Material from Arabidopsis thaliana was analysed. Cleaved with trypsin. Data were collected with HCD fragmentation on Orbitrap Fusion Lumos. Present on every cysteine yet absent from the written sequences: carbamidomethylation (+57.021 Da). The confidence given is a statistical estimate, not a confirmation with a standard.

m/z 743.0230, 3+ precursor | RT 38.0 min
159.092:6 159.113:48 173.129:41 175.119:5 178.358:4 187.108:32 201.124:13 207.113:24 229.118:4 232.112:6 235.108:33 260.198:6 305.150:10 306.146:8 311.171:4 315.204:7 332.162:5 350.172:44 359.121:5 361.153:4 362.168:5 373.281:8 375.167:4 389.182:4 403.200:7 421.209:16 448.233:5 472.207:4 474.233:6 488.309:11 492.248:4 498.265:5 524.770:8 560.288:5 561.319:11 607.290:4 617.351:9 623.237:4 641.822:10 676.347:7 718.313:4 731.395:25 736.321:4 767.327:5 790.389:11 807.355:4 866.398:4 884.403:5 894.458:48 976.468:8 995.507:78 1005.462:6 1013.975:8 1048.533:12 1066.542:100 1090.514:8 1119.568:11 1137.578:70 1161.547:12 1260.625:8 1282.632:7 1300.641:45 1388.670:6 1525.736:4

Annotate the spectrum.
159.092 (imm(W)); 173.129 (a2); 175.119 (y1); 201.124 (b2); 361.153 (b3); 448.233 (y3); 561.319 (y4); 676.347 (y5); 790.389 (y6); 976.468 (y7); 1005.462 (y16-NH3++); 1013.975 (y16++); 1090.514 (y8); 1161.547 (y9); 1260.625 (y10); 1388.670 (y11); 1525.736 (y12)

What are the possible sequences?
TVCVNQHQVANWNDICLR (99%)
Looks chimeric with: SVYAATYNEDLLK, 2+, precursor 743.88. Ions: 187.108 (b2); 260.198 (y2); 350.172 (b3); 373.281 (y3); 421.209 (b4); 488.309 (y4); 492.248 (b5); 617.351 (y5); 731.395 (y6); 894.458 (y7); 995.507 (y8); 1066.542 (y9); 1137.578 (y10); 1300.641 (y11)